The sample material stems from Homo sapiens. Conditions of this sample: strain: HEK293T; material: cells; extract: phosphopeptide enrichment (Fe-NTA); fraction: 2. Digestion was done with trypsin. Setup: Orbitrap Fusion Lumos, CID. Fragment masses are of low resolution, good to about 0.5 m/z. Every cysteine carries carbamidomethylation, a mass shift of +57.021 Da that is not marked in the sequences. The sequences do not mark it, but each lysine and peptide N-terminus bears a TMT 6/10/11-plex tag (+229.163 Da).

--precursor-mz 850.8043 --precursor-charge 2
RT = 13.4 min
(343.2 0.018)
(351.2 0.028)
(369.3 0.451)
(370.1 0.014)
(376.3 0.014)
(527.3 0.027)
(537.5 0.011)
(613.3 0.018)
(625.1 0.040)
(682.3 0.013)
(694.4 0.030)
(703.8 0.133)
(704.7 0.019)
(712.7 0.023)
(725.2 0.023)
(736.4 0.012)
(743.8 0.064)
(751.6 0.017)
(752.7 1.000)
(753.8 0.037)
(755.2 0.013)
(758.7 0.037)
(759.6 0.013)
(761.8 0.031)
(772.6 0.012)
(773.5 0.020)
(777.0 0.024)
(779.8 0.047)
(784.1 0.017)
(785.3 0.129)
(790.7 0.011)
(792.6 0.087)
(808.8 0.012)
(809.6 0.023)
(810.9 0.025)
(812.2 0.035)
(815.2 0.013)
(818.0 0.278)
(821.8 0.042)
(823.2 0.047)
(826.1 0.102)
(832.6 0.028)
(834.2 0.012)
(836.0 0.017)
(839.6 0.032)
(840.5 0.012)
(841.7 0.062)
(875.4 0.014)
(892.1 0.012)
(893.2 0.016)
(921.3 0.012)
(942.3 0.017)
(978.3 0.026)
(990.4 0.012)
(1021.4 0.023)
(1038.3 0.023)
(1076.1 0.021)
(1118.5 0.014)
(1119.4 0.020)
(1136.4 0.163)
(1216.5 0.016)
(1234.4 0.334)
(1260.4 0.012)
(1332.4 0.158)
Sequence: IS[+79.9663]DS[+79.9663]ES[+79.9663]EDPPR
Confidence in the match: almost certain
Not ruled out: n/a
Elemental formula: C57[13C]4H101N15[15N]O34P3 | Error: -2.5 ppm | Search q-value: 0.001 | Observed mass: 1699.594 Da
Annotated peaks: 351.2 is y3-H2O, 369.3 is y3, 370.1 is y3 M+1, 527.3 is b3-H3PO4, 625.1 is b3, 682.3 is y6-H3PO4, 694.4 is b4-H3PO4, 792.6 is b4, 823.2 is b5-H3PO4, 978.3 is y8-H3PO4, 990.4 is b6-H3PO4, 1119.4 is b7-H3PO4, 1234.4 is b8-H3PO4, 1260.4 is y10-H3PO4, 1332.4 is b8